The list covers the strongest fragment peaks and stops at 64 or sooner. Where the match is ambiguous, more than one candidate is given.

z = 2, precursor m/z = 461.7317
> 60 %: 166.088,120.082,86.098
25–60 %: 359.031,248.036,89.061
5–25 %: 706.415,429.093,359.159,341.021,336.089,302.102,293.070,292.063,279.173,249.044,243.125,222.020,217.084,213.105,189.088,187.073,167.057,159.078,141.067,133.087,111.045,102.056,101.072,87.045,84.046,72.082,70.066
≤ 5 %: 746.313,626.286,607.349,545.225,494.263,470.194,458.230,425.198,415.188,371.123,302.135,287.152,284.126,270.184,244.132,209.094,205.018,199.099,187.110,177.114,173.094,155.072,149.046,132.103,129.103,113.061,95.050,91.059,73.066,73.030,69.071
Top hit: GEDSVGVIF (confidence 0.90)
Formula: C41H63N9O15
Error: +4.9 ppm
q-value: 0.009
Source protein: Phosphatidylinositol 4,5-bisphosphate 3-kinase catalytic subunit beta isoform (PIK3CB, P42338)
Position in protein: 796-804
Taxon: Homo sapiens
Neutral mass: 921.449 Da
Fragment ions: 72.082 -> imm. V | 84.046 -> imm. E-H2O | 86.098 -> imm. L/I | 102.056 -> imm. E | 120.082 -> imm. F | 159.078 -> a2 | 166.088 -> y1 | 187.073 -> b2 | 187.110 -> internal-SV | 244.132 -> internal-SVG | 270.184 -> internal-GVI | 279.173 -> y2 | 284.126 -> internal-DSV-H2O | 302.102 -> b3 | 302.135 -> internal-DSV | 359.159 -> internal-DSVG | 371.123 -> b4-H2O | 470.194 -> b5-H2O | 545.225 -> b6 | 626.286 -> b7-H2O

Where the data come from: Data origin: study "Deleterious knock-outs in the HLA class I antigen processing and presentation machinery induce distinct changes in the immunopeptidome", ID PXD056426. Source organism: Homo sapiens. Sample details: strain: HAP1; material: cultured cells; extract: HLA class I immunopeptides (W6/32 immunoprecipitation). There was no protease digestion in this experiment. Note that the data were acquired on Q Exactive HF with HCD fragmentation.